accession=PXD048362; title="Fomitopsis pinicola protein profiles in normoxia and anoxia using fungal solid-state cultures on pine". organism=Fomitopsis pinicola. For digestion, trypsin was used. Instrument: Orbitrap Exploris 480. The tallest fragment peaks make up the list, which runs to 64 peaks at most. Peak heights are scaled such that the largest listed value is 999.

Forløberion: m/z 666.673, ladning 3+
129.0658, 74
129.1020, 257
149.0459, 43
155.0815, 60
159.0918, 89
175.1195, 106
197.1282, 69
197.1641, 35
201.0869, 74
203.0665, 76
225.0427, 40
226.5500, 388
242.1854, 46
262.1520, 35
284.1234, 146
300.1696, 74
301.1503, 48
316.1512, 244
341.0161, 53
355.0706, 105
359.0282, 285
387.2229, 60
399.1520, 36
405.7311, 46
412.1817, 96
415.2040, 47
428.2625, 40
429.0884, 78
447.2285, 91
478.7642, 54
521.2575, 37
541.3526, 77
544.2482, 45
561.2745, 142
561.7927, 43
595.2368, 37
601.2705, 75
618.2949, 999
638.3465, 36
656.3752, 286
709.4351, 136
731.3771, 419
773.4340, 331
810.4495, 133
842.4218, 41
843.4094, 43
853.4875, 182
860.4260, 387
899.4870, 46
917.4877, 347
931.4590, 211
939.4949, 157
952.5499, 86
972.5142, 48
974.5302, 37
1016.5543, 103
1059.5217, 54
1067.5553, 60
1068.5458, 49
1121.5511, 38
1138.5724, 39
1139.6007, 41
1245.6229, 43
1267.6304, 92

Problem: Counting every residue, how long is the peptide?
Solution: Residues: 18.

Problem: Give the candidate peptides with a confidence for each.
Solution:
  KIWLDPGEQAEIGNANSR	99%

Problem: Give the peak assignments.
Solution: [(618.2949, "y6"), (731.3771, "y7"), (860.4260, "y8"), (656.3752, "b5"), (931.4590, "y9"), (939.4949, "b8"), (284.1234, "internal-PGE"), (561.2745, "y5"), (810.4495, "b7"), (175.1195, "y1"), (412.1817, "internal-PGEQ"), (1267.6304, "b11"), (447.2285, "y4"), (159.0918, "imm(W)"), (541.3526, "b4"), (601.2705, "y6-17"), (300.1696, "internal-IW"), (201.0869, "internal-AE"), (1067.5553, "b9"), (155.0815, "internal-PG"), (1059.5217, "y10"), (242.1854, "b2"), (405.7311, "b7^2"), (544.2482, "y5-17"), (843.4094, "y8-17"), (842.4218, "y8-18"), (428.2625, "b3"), (1138.5724, "b10"), (1121.5511, "b10-17"), (521.2575, "y10-18^2"), (399.1520, "internal-DPGE"), (262.1520, "y2")]
Likely also present: SDIVGSPVAAM[Oxidation]LR (2+, m/z 666.35): b2 203.0665, b3 316.1512, y7 773.4340, y9 917.4877, y10 1016.5543